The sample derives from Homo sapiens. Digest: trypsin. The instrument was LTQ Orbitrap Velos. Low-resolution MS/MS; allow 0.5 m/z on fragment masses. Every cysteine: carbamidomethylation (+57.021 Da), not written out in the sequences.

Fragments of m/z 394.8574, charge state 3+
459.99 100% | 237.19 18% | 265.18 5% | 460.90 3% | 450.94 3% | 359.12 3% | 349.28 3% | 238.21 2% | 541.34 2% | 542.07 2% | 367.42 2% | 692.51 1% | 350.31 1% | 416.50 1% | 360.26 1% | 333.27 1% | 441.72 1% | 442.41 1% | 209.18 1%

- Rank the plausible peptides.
  TYPEHNFFK (0.99)

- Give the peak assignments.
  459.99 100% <y7++> | 237.19 18% <a2+ or b4-H2O++> | 265.18 5% <b2+> | 460.90 3% <none> | 450.94 3% <y7-H2O++> | 359.12 3% <none> | 349.28 3% <none> | 238.21 2% <none> | 541.34 2% <none> | 542.07 2% <none> | 367.42 2% <none> | 692.51 1% <y5+> | 350.31 1% <none> | 416.50 1% <none> | 360.26 1% <none> | 333.27 1% <none> | 441.72 1% <none> | 442.41 1% <none> | 209.18 1% <none>

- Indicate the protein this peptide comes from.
  Ecotropic viral integration site 5 protein homolog (EVI5, O60447), residues 209 to 217.